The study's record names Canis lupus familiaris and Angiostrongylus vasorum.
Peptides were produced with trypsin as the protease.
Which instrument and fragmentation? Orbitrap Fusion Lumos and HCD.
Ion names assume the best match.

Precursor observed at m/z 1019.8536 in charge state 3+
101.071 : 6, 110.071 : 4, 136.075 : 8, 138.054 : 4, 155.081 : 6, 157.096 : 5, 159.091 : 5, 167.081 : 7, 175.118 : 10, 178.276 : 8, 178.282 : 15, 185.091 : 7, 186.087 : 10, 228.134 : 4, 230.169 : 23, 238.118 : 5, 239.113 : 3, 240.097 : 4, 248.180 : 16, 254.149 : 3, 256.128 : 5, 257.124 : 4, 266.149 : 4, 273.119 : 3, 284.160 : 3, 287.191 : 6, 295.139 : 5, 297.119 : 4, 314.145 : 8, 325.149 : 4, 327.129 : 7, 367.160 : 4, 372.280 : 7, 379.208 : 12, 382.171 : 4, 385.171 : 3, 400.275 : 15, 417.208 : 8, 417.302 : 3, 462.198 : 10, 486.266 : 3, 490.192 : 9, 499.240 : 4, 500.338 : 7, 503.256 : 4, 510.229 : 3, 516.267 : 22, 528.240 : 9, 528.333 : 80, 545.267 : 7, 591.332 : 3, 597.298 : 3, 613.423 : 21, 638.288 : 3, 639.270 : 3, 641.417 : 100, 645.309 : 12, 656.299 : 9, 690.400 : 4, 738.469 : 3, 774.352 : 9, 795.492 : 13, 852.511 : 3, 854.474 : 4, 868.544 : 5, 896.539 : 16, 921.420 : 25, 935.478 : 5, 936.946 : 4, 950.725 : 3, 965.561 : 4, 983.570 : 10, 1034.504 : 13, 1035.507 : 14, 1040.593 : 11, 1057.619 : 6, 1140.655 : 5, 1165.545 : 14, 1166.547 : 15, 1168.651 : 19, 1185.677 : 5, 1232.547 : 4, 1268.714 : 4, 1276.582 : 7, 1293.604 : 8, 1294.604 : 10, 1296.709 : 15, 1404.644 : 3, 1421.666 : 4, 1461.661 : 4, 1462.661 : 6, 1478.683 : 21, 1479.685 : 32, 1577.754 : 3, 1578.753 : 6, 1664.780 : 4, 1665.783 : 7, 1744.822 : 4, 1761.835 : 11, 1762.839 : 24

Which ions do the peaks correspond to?
y(1) at 175.118, y(3) at 379.208, y(4) at 516.267, y(5) at 645.309, y(6) at 774.352, y(7) at 921.420, y(8) at 1034.504, y(9) at 1165.545, y(10) at 1293.604, y(11) at 1421.666, y(12) at 1478.683, y(13) at 1577.754, y(14) at 1664.780, y(15) at 1761.835, b(1) at 287.191, b(2) at 400.275, b(3) at 528.333, b(4) at 641.417, b(5) at 738.469, b(6) at 795.492, b(7) at 896.539, b(8) at 983.570, b(9) at 1040.593, b(10) at 1168.651, b(11) at 1296.709, y(4)-NH3 at 499.240, y(10)-NH3 at 1276.582, y(11)-NH3 at 1404.644, y(12)-NH3 at 1461.661, y(15)-NH3 at 1744.822, y(16)-NH3²⁺ at 936.946, b(8)-H2O at 965.561, a(2) at 372.280, a(3) at 500.338, a(4) at 613.423, a(7) at 868.544, a(10) at 1140.655, a(11) at 1268.714, int. PG at 155.081, int. VG at 157.096, int. PS-H2O at 167.081, int. PS at 185.091, int. GQ at 186.087, int. PGT-H2O at 238.118, int. PGT at 256.128, int. QQ at 257.124, int. PSV-H2O at 266.149, int. SGQ at 273.119, int. PSV at 284.160, int. GQQ at 314.145, int. PGTSGQ at 528.240, int. PSVGQQ at 597.298, Imm-Q at 101.071, Imm-H at 110.071, intact tag at 230.169, y(8)+i at 1035.507, y(9)+i at 1166.547, y(10)+i at 1294.604, y(12)-NH3+i at 1462.661, y(12)+i at 1479.685, y(13)+i at 1578.753, y(14)+i at 1665.783

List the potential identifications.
{"[TMT6plex]-GIQLPGTSGQQPSVGQQMIFEEHGFR": "99%"}

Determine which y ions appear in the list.
y1, y3, y4, y5, y6, y7, y8, y9, y10, y11, y12, y13, y14 and y15.

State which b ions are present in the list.
b1, b2, b3, b4, b5, b6, b7, b8, b9, b10 and b11.

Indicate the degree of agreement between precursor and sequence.
+1.6 ppm, based on a calculated m/z of 1019.8520.

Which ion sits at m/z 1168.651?
m/z 1168.651, ion b(10), the first 10 residues (GIQLPGTSGQ), charge 1+.